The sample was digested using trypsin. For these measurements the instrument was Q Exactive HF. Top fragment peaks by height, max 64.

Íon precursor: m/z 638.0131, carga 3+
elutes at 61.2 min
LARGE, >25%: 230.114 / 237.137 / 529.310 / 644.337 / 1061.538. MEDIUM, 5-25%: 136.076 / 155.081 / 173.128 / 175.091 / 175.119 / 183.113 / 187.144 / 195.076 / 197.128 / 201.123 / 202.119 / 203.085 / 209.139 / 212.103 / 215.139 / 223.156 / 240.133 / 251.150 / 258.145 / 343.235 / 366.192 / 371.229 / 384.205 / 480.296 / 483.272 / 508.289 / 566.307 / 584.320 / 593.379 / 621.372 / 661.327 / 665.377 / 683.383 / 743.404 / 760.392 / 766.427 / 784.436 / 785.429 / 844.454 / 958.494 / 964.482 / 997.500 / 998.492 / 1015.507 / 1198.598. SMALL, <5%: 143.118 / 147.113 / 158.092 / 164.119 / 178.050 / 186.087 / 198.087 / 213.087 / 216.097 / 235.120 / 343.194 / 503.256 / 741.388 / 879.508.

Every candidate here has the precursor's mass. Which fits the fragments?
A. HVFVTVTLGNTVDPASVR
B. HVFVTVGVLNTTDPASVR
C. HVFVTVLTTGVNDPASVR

Select A (HVFVTVTLGNTVDPASVR). Count of matched b and y ions: 12 for A, 8 for B and 9 for C.

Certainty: 0.99
Explained peaks: 529.310 -> y5 | 644.337 -> y6 | 237.137 -> b2 | 175.119 -> y1 | 209.139 -> a2 | 743.404 -> y7 | 766.427 -> b7-H2O | 584.320 -> b5 | 483.272 -> b4 | 998.492 -> y10-NH3 | 258.145 -> int. ASV | 187.144 -> int. TL-CO | 173.128 -> int. VT-CO | 566.307 -> b5-H2O | 683.383 -> b6 | 665.377 -> b6-H2O | 784.436 -> b7 | 997.500 -> y10-H2O | 371.229 -> int. VTLG | 958.494 -> y9 | 366.192 -> b3-H2O | 215.139 -> int. TL | 201.123 -> int. VT | 183.113 -> int. VT-H2O | 844.454 -> y8 | 384.205 -> b3 | 240.133 -> int. ASV-H2O | 197.128 -> int. TL-H2O | 216.097 -> int. NT | 213.087 -> int. DP | 879.508 -> b8-H2O | 158.092 -> y1-NH3 | 198.087 -> int. NT-H2O